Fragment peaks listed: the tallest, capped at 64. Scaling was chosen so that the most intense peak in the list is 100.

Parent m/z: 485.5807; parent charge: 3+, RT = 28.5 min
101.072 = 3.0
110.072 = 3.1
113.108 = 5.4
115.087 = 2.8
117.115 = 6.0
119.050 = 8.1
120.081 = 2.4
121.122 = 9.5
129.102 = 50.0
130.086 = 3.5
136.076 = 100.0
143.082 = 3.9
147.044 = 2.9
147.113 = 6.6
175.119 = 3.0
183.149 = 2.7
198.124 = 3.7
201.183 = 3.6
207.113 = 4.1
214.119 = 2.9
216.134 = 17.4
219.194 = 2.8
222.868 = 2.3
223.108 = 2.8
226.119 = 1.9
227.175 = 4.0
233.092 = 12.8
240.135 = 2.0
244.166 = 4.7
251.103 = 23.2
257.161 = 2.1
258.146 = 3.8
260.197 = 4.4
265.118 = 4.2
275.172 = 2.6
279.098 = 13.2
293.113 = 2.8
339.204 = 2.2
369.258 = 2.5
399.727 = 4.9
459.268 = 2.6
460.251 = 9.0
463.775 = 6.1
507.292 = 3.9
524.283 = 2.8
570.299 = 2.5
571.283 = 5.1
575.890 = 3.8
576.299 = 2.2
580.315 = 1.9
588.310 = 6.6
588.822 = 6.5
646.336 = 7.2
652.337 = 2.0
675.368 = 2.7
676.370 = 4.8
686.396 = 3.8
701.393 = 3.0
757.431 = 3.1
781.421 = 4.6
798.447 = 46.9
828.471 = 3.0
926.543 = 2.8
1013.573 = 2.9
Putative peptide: YDYSKPIQGQQK (99%)
Mods: none; Elemental formula: C65H99N17O21; Precursor mass error: +0.1 ppm; Intensity explained: 72%; Backbone bonds with an ion: 10 of 11; Order taken from the database: G9-Q10
Annotation: 101.072 is imm. Q | 129.102 is y_1-H2O | 130.086 is y_1-NH3 | 136.076 is imm. Y | 147.113 is y_1 | 198.124 is internal SK-H2O | 216.134 is internal SK | 251.103 is a_2 | 257.161 is y_2-H2O | 258.146 is y_2-NH3 | 275.172 is y_2 | 279.098 is b_2 | 339.204 is internal PIQ | 399.727 is y_7 2+ | 460.251 is y_4 | 463.775 is y_8 2+ | 507.292 is y_9 2+ | 524.283 is internal PIQGQ | 571.283 is y_5-NH3 | 580.315 is y_10-NH3 2+ | 588.310 is y_5 | 588.822 is y_10 2+ | 646.336 is y_11 2+ | 652.337 is internal PIQGQQ | 701.393 is y_6 | 781.421 is y_7-NH3 | 798.447 is y_7 | 926.543 is y_8 | 1013.573 is y_9

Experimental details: This sample is of Homo sapiens origin. Sample details: material: kidney tissue; method: LC-MS/MS, Q Exactive HF. Fragmentation was done with HCD.